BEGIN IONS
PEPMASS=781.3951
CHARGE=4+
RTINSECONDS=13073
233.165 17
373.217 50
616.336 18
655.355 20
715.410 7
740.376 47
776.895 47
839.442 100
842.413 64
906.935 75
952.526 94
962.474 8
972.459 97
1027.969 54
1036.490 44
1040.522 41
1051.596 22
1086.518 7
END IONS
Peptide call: KFFPGYVLVQMEMNEGTWHLVKDTPR
ID confidence: 90%
Competing matches: -
Modifications: none
Molecular formula: C144H216N36O38S2
Monoisotopic mass: 3121.5518 Da
Bonds covered: 12 of 25
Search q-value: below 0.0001
Labelled peaks:
- 839.442: b7
- 972.459: y16^2
- 952.526: b8
- 906.935: y15^2
- 842.413: y14^2
- 1027.969: y17-17^2
- 373.217: y3
- 776.895: y13^2
- 740.376: b6
- 1036.490: y17^2
- 1051.596: b9
- 655.355: y11^2
- 616.336: y5
- 715.410: y6

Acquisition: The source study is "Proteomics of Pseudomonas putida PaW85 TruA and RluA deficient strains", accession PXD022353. Sample source (organism): Pseudomonas putida KT2440. Experimental condition: strain: PaW85 (KT2440 isogenic); material: whole cells; genotype: truA deletion; medium: M9 glucose + casamino acids; time: mid-log phase. Digestion: trypsin. Instrument of acquisition: LTQ Orbitrap XL.